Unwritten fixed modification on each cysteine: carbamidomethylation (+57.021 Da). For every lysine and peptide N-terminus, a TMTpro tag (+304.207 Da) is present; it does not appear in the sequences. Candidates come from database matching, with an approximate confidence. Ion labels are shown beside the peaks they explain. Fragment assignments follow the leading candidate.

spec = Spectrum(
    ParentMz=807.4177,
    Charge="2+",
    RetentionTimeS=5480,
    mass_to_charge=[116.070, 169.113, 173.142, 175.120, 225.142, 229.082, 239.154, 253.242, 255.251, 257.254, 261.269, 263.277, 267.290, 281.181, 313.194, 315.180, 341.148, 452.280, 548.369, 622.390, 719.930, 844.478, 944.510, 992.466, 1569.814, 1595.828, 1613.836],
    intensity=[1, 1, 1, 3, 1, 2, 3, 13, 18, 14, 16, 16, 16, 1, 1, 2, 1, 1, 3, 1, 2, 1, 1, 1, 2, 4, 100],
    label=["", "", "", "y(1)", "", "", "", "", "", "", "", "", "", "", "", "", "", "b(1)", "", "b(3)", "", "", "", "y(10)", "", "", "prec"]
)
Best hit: FAVGTSGLGSEER [0.90]
Modifications: only the fixed ones | Error: -10.7 ppm | Share of listed intensity explained: 47% | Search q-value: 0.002 | Neutral mass: 1612.821 Da | Residues whose order the peaks leave open: A2-V3, G4-E12

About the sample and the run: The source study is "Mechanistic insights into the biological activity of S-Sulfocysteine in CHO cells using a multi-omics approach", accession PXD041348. In terms of species, the sample is from Cricetulus griseus. The enzyme used for digestion was trypsin. The instrument in this experiment was timsTOF Pro.